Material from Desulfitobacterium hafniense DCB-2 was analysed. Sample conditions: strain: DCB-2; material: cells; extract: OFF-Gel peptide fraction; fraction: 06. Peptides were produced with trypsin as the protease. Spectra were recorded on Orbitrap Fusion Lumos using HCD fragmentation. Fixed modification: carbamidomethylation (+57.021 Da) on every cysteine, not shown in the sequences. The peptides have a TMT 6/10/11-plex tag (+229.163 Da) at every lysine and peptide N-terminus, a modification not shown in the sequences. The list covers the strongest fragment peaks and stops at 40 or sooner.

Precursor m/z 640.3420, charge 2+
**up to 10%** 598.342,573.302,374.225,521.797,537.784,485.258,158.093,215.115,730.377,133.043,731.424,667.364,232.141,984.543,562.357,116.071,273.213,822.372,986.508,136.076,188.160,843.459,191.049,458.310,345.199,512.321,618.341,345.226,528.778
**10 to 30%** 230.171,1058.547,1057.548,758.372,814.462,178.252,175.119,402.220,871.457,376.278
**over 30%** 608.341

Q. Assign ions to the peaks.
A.
608.341 → precursor-64^2+
230.171 → whole tag
758.372 → b5-64
814.462 → y7-64
175.119 → y1
402.220 → b2
871.457 → b6-64
598.342 → b4-64
374.225 → a2
485.258 → b3-64
158.093 → y1-17
215.115 → y2-17
133.043 → immonium C(cam)
731.424 → y6
232.141 → y2
984.543 → b7-64
822.372 → b5
458.310 → y4
618.341 → y5
345.226 → y3

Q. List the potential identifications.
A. GDM[Oxidation]LCIIGR, probability 99%

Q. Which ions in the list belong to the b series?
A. b2 and b5.